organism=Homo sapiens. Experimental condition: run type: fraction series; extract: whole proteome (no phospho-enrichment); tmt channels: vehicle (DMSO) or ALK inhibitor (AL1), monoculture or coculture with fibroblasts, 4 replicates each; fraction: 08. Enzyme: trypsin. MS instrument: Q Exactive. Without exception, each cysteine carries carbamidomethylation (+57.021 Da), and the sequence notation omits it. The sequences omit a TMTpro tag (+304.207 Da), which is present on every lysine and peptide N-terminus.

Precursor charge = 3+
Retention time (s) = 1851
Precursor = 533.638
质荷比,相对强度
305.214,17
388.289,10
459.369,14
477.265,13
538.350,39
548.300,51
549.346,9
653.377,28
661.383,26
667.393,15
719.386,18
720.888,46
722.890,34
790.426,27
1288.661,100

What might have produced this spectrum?
NELERDSK
Posterior probability: 99%
Alternatives: none

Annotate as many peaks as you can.
538.350 -> y2, 653.377 -> y3, 548.300 -> b2, 661.383 -> b3, 790.426 -> b4, 305.214 -> whole tag

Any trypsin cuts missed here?
1 missed, following R5.

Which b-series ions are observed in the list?
b2, b3 and b4.

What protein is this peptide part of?
Sorting nexin-12 (SNX12, Q9UMY4), residues 80 to 87.